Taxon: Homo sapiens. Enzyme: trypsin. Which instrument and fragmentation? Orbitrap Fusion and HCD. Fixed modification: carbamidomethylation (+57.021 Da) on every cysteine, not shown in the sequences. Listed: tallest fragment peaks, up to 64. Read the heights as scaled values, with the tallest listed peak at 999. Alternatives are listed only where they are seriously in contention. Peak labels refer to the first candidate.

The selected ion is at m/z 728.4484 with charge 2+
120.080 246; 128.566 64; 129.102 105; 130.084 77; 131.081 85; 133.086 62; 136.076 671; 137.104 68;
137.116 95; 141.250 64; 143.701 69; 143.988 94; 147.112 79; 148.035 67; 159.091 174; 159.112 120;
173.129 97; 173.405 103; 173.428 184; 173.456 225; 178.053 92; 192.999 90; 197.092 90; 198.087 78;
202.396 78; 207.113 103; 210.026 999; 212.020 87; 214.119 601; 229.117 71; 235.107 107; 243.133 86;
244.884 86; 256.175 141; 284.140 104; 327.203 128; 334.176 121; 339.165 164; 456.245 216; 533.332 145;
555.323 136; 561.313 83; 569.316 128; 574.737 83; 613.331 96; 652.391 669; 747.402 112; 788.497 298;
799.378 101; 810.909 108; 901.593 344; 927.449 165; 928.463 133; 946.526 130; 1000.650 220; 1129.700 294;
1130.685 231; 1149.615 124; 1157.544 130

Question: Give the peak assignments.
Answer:
- 652.39: y5
- 214.12: b2
- 901.59: y7
- 788.50: y6
- 1129.70: y9
- 1000.65: y8
- 456.25: b4
- 159.09: imm W
- 533.33: int(IK[Label:13C(6)15N(2)]PW)
- 256.18: y2
- 555.32: b5
- 327.20: b3
- 137.12: y1-H2O
- 197.09: b2-NH3

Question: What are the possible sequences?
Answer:
* VNLEVIK[Label:13C(6)15N(2)]PWITK[Label:13C(6)15N(2)] (99%)

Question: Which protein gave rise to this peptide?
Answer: Serine/arginine repetitive matrix protein 1 (SRRM1, Q8IYB3), residues 43 to 54.